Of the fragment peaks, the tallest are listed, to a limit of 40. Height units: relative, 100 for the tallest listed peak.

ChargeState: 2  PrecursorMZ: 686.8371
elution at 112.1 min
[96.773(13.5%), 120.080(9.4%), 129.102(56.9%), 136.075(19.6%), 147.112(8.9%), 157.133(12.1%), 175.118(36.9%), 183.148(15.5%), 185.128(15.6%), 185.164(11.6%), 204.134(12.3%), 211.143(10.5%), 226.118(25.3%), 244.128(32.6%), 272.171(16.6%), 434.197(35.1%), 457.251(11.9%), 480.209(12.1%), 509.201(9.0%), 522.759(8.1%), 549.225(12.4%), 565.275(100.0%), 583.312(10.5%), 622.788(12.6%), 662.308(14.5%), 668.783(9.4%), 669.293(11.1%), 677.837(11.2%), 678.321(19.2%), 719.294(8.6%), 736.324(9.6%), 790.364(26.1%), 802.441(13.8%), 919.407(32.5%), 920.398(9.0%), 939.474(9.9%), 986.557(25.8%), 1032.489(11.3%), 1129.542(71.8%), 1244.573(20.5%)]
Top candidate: no confident match
Measured neutral mass: 1371.660 Da

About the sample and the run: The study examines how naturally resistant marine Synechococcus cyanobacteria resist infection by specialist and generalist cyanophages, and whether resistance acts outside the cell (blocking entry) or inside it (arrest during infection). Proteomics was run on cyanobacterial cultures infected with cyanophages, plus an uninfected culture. Sample details: organism: Synechococcus; treatment: cyanophage infection. Proteins were digested with trypsin. Acquired on Q Exactive with HCD.